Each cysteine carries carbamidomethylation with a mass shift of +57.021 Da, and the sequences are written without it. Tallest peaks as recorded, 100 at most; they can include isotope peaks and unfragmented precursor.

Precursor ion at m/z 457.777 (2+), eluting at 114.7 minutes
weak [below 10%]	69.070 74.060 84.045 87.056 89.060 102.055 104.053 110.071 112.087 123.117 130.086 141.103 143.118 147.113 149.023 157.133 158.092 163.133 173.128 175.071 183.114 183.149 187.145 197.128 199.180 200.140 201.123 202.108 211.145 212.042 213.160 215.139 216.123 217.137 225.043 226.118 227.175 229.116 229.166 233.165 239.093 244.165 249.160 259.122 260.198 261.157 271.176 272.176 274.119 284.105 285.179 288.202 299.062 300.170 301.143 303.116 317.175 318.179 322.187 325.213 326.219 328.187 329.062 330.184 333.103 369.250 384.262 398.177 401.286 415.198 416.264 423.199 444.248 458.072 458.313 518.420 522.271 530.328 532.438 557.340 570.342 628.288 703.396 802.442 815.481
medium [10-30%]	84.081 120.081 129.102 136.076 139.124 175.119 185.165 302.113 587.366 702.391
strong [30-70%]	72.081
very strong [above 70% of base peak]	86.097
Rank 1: VIDWILR
Certainty: secure, 99%
Chemical formula: C44H71N11O10
Matched intensity: 57%
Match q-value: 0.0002
Order not shown by the fragments: none
What each peak is: y1 at 175.119, y2 at 288.202, y3 at 401.286, y4 at 587.366, y5 at 702.391, y6 at 815.481, b2 at 213.160, b3 at 328.187, y1-17 at 158.092, y2-17 at 271.176, y3-17 at 384.262, y4-17 at 570.342, a2 at 185.165, int IL-28 at 199.180, int ID-28 at 201.123, int IL at 227.175, int ID at 229.116, int WI-28 at 272.176, int DW-28 at 274.119, int WI at 300.170, int DW at 302.113, int IDW at 415.198, immonium V at 72.081, immonium L/I at 86.097, immonium R-17 at 112.087, int DW iso1 at 303.116, y5 iso1 at 703.396

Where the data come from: Derived from Schistosoma mansoni. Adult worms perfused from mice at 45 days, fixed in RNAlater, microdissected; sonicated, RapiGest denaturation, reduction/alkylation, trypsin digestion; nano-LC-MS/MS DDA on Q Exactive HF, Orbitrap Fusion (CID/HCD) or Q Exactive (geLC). The digesting enzyme was trypsin.